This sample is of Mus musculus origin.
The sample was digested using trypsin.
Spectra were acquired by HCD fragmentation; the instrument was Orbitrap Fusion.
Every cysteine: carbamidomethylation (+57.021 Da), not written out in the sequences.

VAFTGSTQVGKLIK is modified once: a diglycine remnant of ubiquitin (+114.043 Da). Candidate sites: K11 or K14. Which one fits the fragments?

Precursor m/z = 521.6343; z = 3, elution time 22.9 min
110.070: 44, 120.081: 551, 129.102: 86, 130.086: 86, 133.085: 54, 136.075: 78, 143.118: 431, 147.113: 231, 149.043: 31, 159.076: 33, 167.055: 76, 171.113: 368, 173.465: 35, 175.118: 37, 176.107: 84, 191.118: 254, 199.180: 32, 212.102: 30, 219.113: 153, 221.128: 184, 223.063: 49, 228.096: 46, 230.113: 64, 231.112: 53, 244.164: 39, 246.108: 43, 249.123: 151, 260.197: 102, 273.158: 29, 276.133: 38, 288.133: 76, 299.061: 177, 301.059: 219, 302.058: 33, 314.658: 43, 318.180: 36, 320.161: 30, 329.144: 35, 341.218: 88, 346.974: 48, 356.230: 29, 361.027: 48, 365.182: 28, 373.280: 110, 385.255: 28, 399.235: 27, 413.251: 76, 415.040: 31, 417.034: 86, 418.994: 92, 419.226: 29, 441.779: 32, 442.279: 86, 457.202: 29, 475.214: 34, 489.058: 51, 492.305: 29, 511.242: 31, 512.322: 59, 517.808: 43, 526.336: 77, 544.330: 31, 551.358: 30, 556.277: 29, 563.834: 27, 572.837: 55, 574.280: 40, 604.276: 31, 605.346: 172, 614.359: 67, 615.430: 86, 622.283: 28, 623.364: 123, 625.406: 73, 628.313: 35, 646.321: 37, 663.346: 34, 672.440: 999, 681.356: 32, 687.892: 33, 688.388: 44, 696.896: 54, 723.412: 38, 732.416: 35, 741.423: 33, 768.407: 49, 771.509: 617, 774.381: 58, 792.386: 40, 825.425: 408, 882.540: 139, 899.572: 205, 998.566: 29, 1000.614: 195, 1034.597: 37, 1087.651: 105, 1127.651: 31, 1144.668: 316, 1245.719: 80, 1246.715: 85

VAFTGSTQVGK[GG]LIK, with K11 as the site. Localization to K11 is in line with y1 at 147.113, y2 at 260.197 and y3 at 373.280; localization to K14 is not.

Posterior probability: 99%
Peak assignments:
120.081 → F immonium
129.102 → y1-H2O
130.086 → y1-NH3
143.118 → a2
147.113 → y1
159.076 → TG internal
171.113 → b2
191.118 → AF-CO internal
212.102 → TQ-H2O internal
219.113 → AF internal
221.128 → FT-CO internal
228.096 → TGS-H2O internal
230.113 → TQ internal
231.112 → FT-H2O internal
246.108 → TGS internal
249.123 → FT internal
260.197 → y2
318.180 → b3
320.161 → AFT internal
356.230 → K[GG]L internal
373.280 → y3
399.235 → VGK[GG] internal
413.251 → GK[GG]L internal
419.226 → b4
441.779 → y7-NH3²⁺
512.322 → VGK[GG]L internal
526.336 → GK[GG]LI internal
544.330 → y9²⁺
563.834 → y10-H2O²⁺
572.837 → y10²⁺
614.359 → y11-H2O²⁺
623.364 → y11²⁺
646.321 → b7-H2O
672.440 → y5
687.892 → y12-H2O²⁺
688.388 → y12-NH3²⁺
696.896 → y12²⁺
723.412 → y13-H2O²⁺
732.416 → y13²⁺
771.509 → y6
774.381 → b8-H2O
792.386 → b8
882.540 → y7-NH3
899.572 → y7
1000.614 → y8
1087.651 → y9
1127.651 → y10-NH3
1144.668 → y10
1245.719 → y11
1246.715 → y11 13C